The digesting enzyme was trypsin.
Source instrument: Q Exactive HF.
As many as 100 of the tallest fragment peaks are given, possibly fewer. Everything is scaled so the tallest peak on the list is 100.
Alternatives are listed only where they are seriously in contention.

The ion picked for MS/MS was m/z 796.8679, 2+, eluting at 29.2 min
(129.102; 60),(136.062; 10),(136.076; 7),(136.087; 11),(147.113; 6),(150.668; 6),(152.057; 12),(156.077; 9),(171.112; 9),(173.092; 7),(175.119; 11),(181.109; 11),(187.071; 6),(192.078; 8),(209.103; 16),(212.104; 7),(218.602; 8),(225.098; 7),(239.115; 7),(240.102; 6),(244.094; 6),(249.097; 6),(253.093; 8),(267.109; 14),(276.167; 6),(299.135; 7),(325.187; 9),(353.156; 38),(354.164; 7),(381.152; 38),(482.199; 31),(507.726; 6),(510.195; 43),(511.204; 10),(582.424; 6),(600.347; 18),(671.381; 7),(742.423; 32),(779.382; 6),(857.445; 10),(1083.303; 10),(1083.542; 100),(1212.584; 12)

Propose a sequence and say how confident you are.
AGDHEPEDAAPNITR [99%]

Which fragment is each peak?
175.119,y1
187.071,DA internal
212.104,PN internal
225.098,DH-CO internal
239.115,HE-CO internal
244.094,b3
249.097,HE-H2O internal
253.093,DH internal
267.109,HE internal
276.167,y2
325.187,PNI internal
353.156,a4
381.152,b4
482.199,a5
510.195,b5
600.347,y5
671.381,y6
742.423,y7
857.445,y8
1083.542,y10
1212.584,y11